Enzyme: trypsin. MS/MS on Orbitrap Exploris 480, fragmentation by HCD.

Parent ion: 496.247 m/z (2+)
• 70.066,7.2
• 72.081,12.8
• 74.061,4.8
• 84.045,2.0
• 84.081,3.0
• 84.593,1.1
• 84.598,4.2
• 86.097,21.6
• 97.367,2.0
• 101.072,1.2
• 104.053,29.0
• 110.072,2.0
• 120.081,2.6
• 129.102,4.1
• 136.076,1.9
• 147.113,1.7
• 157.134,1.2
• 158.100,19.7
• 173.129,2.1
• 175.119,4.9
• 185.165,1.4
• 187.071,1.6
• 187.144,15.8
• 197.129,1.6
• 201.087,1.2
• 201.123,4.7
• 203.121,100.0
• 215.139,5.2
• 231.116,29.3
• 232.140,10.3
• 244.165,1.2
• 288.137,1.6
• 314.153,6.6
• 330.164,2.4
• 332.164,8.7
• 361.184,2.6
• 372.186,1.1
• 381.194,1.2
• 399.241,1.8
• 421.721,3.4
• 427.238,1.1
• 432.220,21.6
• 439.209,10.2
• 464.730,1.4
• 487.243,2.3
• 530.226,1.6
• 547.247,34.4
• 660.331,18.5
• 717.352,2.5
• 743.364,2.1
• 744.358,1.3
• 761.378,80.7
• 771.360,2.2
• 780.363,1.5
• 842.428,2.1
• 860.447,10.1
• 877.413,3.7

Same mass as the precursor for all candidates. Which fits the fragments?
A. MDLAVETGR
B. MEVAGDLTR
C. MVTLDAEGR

The peptide is MVTLDAEGR (C).

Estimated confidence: near certain
Identified fragments: 72.081 immonium V, 74.061 immonium T, 84.045 immonium E-H2O, 86.097 immonium L/I, 104.053 immonium M, 173.129 internal VT-CO, 175.119 y(1), 187.071 internal DA, 187.144 internal TL-CO, 197.129 internal TL-H2O, 201.087 internal AE, 201.123 internal VT, 203.121 a(2), 215.139 internal TL, 231.116 b(2), 232.140 y(2), 314.153 b(3)-H2O, 330.164 internal TLD, 332.164 b(3), 361.184 y(3), 372.186 y(7)-H2O 2+, 381.194 y(7) 2+, 421.721 y(8)-H2O 2+, 427.238 b(4)-H2O, 432.220 y(4), 487.243 prec-H2O 2+, 530.226 y(5)-NH3, 547.247 y(5), 660.331 y(6), 743.364 y(7)-H2O, 744.358 y(7)-NH3, 761.378 y(7), 860.447 y(8)